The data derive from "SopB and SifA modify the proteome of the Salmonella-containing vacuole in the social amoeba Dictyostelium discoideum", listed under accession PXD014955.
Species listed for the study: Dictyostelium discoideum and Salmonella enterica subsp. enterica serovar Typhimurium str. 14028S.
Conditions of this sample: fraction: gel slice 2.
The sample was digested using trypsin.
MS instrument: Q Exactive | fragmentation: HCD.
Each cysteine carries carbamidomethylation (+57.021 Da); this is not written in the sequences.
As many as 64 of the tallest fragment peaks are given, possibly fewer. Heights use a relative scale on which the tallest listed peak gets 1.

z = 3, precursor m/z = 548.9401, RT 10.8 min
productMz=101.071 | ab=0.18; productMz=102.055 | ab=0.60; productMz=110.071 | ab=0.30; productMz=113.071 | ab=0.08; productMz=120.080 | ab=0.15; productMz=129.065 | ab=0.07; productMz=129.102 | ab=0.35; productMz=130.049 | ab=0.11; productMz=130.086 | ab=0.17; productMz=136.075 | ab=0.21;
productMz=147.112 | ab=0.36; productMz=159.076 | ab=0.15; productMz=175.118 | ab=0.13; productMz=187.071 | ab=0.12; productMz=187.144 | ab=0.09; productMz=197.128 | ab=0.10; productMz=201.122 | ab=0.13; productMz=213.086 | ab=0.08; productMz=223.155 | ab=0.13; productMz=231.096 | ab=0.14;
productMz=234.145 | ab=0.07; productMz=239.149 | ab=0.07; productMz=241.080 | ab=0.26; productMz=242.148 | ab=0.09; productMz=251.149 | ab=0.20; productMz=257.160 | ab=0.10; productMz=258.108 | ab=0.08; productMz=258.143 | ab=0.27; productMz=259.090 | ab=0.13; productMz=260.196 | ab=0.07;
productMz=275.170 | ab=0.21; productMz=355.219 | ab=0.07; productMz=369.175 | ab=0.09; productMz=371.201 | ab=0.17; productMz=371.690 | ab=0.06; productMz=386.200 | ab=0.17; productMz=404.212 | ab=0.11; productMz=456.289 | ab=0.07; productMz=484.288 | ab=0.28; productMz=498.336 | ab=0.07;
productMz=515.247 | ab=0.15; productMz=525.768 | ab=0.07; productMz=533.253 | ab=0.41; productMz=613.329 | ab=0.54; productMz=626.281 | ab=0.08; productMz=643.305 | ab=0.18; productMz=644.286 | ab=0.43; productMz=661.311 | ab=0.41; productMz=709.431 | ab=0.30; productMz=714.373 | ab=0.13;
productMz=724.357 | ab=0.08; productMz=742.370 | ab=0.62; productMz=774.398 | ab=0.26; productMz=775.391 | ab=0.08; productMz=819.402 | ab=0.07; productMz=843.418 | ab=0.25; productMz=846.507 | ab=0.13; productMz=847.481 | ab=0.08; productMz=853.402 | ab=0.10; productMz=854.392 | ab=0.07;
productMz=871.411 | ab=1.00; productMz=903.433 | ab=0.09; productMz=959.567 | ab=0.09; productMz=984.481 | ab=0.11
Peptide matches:
1. VRDLEEELQEEQK [99%]
Precursor error: -1.1 ppm
Explained intensity: 73%
Bond coverage: 10 of 12
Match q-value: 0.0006
Protein's organism: Dictyostelium discoideum
Observed mass: 1643.798 Da
Residues the ladder does not order: V1-D3
Peak assignments: imm Q (101.071), imm E (102.055), b2-NH3 2+ (120.080), y1-H2O (129.102), y1-NH3 (130.086), y1 (147.112), EE-CO internal (231.096), b2-NH3 (239.149), EE-H2O internal (241.080), LQ internal (242.148), y2-H2O (257.160), QE internal (258.108), y2-NH3 (258.143), EE internal (259.090), y2 (275.170), b3 (371.201), b6 2+ (371.690), y3-H2O (386.200), y3 (404.212), a4 (456.289), b4 (484.288), y4-H2O (515.247), y4 (533.253), b5 (613.329), y5-H2O (643.305), y5-NH3 (644.286), y5 (661.311), a6 (714.373), b6-H2O (724.357), b6 (742.370), y6 (774.398), a7 (843.418), b7-H2O (853.402), b7-NH3 (854.392), b7 (871.411), y7 (903.433)